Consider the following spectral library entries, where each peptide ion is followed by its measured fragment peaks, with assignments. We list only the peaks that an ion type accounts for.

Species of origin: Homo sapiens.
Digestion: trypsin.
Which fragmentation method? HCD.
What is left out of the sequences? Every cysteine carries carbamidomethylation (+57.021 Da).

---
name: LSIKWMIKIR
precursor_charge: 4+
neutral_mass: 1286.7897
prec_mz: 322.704
ms2:
  159.091: 14  # immonium W
  173.128: 100  # a2
  175.119: 26  # y1
  200.139: 3  # y3-NH3 2+
  201.123: 4  # b2
  242.185: 3  # internal-IK
  288.203: 28  # y2
  315.181: 2  # internal-KW
  318.125: 4  # internal-WM
  330.717: 3  # y5 2+
  363.231: 4  # y8 3+
  392.243: 18  # y9 3+
  399.272: 5  # y3-NH3
  416.297: 51  # y3
  423.753: 16  # y6 2+
  446.219: 4  # internal-KWM
  479.289: 12  # y7-NH3 2+
  487.800: 45  # y7 2+
  515.299: 9  # internal-SIKW
  529.381: 47  # y4
  544.345: 3  # y8 2+
  660.422: 58  # y5
  846.503: 49  # y6
Chance of being right: 99%

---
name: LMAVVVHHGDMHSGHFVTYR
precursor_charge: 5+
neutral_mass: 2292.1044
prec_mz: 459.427
ms2:
  110.072: 74  # immonium H
  120.080: 33  # immonium F
  136.075: 22  # immonium Y
  175.119: 29  # y1
  217.137: 84  # a2
  245.132: 24  # b2
  270.180: 21  # internal-AVV
  310.115: 13  # internal-HGD
  336.202: 23  # internal-VVH
  439.228: 55  # y3
  483.742: 33  # y8 2+
  515.231: 21  # y13 3+
  515.568: 35  # y13 3+ isotope
  538.298: 56  # y4
  560.920: 100  # y14 3+
  593.941: 25  # y15 3+
  617.794: 33  # y10 2+
  626.966: 72  # y16 3+
  659.987: 33  # y17 3+
  683.668: 48  # y18 3+
  685.372: 62  # y5
  703.820: 48  # y12 2+
  772.345: 94  # y13 2+
  822.430: 11  # y6
  840.873: 12  # y14 2+
  879.442: 25  # y7
  966.474: 38  # y8
Chance of being right: 99%

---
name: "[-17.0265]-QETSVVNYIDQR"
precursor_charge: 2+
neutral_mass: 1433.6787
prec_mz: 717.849
ms2:
  136.075: 22  # immonium Y
  175.119: 7  # y1
  303.178: 61  # y2
  342.130: 22  # b3
  411.151: 47  # b4-H2O
  418.203: 11  # y3
  429.162: 9  # b4
  510.219: 44  # b5-H2O
  531.288: 31  # y4
  694.352: 24  # y5
  808.397: 75  # y6
  907.460: 100  # y7
Chance of being right: 99%

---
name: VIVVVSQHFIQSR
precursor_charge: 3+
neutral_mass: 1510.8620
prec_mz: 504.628
ms2:
  159.113: 6  # internal-VS-CO
  171.149: 25  # internal-VV-CO
  175.119: 4  # y1
  185.165: 83  # a2
  187.108: 4  # internal-VS
  199.144: 29  # internal-VV
  213.160: 46  # b2
  216.097: 2  # internal-SQ
  262.150: 5  # y2
  297.155: 2  # internal-VSQ-H2O
  298.212: 5  # internal-VVV
  312.227: 10  # b3
  315.166: 2  # internal-VSQ
  353.154: 3  # internal-SQH
  390.212: 10  # y3
  394.214: 15  # y6 2+
  411.296: 2  # b4
  449.238: 5  # y7-H2O 2+
  449.734: 7  # y7-NH3 2+
  452.225: 3  # internal-VSQH
  458.244: 3  # y7 2+
  493.247: 3  # y8-NH3 2+
  500.226: 2  # internal-SQHF
  501.759: 32  # y8 2+
  542.286: 4  # y9-H2O 2+
  551.293: 51  # y9 2+
  600.827: 38  # y10 2+
  633.340: 3  # y5-NH3
  641.356: 2  # y11-H2O 2+
  641.854: 4  # y11-NH3 2+
  650.361: 100  # y5
  706.905: 5  # y12 2+
  707.406: 6  # y12 2+ isotope
  787.419: 36  # y6
  898.450: 2  # y7-NH3
  915.477: 10  # y7
  985.493: 3  # y8-NH3
  1002.510: 40  # y8
  1084.559: 2  # y9-NH3
  1101.578: 22  # y9
  1200.646: 3  # y10
Chance of being right: 99%